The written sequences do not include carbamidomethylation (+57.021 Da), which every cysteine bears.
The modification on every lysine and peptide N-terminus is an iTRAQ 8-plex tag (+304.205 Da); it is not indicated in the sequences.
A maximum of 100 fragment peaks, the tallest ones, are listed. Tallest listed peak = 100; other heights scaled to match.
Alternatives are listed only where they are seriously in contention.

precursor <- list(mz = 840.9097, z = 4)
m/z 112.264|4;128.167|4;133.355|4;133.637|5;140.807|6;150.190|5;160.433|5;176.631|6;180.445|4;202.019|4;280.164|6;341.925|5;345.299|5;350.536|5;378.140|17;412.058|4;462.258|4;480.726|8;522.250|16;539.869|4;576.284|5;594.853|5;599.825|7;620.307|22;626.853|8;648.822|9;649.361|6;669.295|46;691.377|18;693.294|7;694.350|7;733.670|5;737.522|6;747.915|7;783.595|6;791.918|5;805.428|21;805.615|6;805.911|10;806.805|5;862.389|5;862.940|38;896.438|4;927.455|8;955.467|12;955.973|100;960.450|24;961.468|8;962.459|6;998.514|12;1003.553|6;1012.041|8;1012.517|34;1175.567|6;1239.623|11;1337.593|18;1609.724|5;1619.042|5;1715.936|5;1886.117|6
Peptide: no confident match
Precursor neutral mass: 3359.610 Da

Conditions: Origin (species): Phaeodactylum tricornutum. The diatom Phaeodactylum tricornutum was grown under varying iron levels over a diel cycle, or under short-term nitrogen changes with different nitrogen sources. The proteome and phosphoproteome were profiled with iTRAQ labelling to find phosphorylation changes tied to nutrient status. Experimental condition: material: cells; fraction: fraction 2. Run on LTQ Orbitrap Velos.